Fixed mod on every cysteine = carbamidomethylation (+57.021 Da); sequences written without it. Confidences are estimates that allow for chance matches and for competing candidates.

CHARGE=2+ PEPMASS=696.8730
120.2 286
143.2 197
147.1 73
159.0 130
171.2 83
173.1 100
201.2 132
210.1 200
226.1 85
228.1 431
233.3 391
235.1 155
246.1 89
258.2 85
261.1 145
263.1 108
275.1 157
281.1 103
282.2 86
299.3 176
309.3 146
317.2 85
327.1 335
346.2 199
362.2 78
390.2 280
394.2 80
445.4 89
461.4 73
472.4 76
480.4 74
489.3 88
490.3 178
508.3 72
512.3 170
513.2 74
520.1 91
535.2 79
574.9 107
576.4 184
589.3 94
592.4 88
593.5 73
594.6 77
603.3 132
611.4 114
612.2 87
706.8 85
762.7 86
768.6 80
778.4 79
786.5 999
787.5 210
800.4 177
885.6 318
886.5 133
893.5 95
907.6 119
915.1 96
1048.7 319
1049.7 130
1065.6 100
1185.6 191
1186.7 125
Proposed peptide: GSTVYVPLSVDQK, 99%
Molecular formula: C62H101N15O21
Error: +1.3 ppm
Matched intensity: 46%
Bonds covered: 9 of 12
Source protein: Urease accessory protein UreE (ureE, B7KRX9)
Peak identities: y1+ (147.1) | y2+ (275.1) | y3+ (390.2) | y4+ (489.3) | y5+ (576.4) | y7+ (786.5) | y8+ (885.6) | y9+ (1048.7) | b3+ (246.1) | b5+ (508.3) | y2-NH3+ (258.2) | y4-NH3+ (472.4) | y7-H2O+ (768.6) | b3-H2O+ (228.1) | b4-H2O+ (327.1) | b5-H2O+ (490.3) | b6-H2O+ (589.3) | a4+ (317.2) | a5+ (480.4) | y7+ isotope (787.5) | y8+ isotope (886.5) | y9+ isotope (1049.7)

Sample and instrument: The sample was prepared from Methylorubrum extorquens PA1. The sample: strain: PA1; material: bacterial cells. Digestion: trypsin. Peptides were fragmented with HCD and the spectra were recorded on Orbitrap Fusion. Fragments were measured at unit resolution, so match them within 0.5 m/z.